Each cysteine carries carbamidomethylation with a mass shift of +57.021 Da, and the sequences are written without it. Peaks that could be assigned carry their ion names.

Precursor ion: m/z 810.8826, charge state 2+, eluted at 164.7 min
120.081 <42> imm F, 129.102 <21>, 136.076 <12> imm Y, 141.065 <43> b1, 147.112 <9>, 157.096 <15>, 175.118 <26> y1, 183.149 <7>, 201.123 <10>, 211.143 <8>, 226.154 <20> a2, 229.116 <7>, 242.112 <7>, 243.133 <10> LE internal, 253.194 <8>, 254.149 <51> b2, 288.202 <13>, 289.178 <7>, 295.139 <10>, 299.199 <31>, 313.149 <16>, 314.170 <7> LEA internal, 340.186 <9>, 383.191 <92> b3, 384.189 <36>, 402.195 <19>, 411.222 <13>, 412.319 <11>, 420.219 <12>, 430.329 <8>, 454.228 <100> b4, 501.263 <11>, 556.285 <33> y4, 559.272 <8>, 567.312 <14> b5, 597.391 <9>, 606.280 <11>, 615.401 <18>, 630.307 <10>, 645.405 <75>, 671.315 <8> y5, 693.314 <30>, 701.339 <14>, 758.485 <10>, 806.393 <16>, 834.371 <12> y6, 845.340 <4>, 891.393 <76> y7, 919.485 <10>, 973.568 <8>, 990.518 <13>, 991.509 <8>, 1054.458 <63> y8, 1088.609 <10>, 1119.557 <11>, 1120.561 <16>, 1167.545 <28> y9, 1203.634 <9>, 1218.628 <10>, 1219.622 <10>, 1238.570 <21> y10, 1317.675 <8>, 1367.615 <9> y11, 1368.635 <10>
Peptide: [+43.0058]-PLEALYGYDYFAR
Assignment confidence: 99%
PTMs: carbamylation on the N-terminus; Molecular formula: C77H105N17O22; Mass error: -7.0 ppm; Intensity explained: 52%; Bonds covered: 10 of 12; Protein: Serine hydrolase BPHL (BPHL, Q86WA6); Protein positions: 192-204; Species: Homo sapiens; Measured neutral mass: 1619.751 Da; Order not fixed by the main ion series: Y10-A12

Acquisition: The sample was obtained from Homo sapiens. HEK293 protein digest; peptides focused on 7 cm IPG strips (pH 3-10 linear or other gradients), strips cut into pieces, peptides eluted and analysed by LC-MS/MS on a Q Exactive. Sample conditions: run type: fraction series; strain: HEK293; material: cells; dose: 1 mg peptide; fraction: 01. Proteolysis: trypsin. Tandem mass spectra were obtained by HCD.